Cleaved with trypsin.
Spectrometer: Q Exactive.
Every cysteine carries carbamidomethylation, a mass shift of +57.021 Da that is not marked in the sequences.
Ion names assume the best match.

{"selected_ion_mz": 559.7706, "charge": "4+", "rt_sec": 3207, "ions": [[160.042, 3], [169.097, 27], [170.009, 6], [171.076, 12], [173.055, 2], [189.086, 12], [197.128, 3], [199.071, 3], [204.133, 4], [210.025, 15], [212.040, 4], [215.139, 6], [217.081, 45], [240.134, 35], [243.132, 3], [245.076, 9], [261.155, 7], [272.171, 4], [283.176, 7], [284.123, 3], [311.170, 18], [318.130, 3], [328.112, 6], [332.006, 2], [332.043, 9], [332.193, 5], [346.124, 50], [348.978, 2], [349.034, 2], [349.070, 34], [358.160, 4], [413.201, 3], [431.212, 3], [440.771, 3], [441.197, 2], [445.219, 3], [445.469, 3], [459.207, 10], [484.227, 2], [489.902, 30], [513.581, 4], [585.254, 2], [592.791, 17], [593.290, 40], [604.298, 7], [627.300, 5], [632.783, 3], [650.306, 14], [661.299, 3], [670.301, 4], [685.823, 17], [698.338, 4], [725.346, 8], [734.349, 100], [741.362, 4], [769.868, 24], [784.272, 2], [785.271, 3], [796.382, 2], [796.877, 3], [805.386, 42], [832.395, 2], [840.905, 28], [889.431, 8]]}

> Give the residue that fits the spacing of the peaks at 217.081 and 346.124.
The gap amounts to 129.043; the matching residue is glutamate (E) at residue mass 129.043.

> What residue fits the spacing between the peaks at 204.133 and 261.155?
Gap 57.022: glycine (G), residue mass 57.021.

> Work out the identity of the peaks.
{"y2": 204.133, "y3": 261.155, "y4": 332.193, "y7": 604.298, "y8": 741.362, "y12++": 592.791, "y13++": 650.306, "y14++": 685.823, "y15++": 734.349, "y15+++": 489.902, "y16++": 769.868, "y16+++": 513.581, "y17++": 805.386, "y18++": 840.905, "y19++": 889.431, "y19+++": 593.290, "b2": 217.081, "b3": 346.124, "b4": 459.207, "b6": 627.300, "b7": 698.338, "y15-H2O++": 725.346, "y17-H2O++": 796.382, "y17-NH3++": 796.877, "y18-NH3++": 832.395, "b2-H2O": 199.071, "b3-H2O": 328.112, "b4-H2O": 441.197, "a2": 189.086, "a3": 318.130, "a4": 431.212, "int PA": 169.097, "int EL-CO": 215.139, "int PAA": 240.134, "int EL": 243.132, "int DE": 245.076, "int PAD": 284.123, "int PAAA": 311.170, "int DEL": 358.160}

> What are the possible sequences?
TDELPAAAPADSAREHGSQAGGK [very high, 99%]

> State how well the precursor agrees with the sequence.
The computed m/z is 559.7702; the error is therefore +0.8 ppm.

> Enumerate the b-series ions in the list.
b2, b3, b4, b6 and b7.